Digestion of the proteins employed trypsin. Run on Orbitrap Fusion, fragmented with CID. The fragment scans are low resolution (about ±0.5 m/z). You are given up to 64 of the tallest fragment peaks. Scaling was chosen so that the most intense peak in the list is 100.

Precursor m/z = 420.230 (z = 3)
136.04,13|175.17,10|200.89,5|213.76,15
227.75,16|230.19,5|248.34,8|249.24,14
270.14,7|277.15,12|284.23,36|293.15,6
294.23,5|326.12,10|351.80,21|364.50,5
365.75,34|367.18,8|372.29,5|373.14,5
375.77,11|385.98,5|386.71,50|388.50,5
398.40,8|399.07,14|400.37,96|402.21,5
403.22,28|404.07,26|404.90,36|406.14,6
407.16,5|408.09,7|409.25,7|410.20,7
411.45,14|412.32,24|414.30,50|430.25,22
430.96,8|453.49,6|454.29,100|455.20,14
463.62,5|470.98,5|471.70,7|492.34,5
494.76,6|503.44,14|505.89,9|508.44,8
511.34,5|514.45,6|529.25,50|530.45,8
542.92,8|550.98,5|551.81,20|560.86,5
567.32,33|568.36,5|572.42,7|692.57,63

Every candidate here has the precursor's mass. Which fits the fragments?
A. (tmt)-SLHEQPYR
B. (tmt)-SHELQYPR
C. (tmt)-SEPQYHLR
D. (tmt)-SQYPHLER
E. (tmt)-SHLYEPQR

Answer: E
Matched b and y ions per candidate: 8 for A, 7 for B, 5 for C, 5 for D and 14 for E.

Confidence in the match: 99%
Fragment annotation: 136.04: Y immonium | 175.17: y1+ | 227.75: b2++ | 284.23: b3++ | 365.75: b4++ | 400.37: y3+ | 403.22: y6++ | 414.30: precursor-H2O+++ | 430.25: b5++ | 454.29: b2+ | 455.20: b2+ isotope | 529.25: y4+ | 530.45: y4+ isotope | 542.92: b7++ | 567.32: b3+ | 568.36: b3+ isotope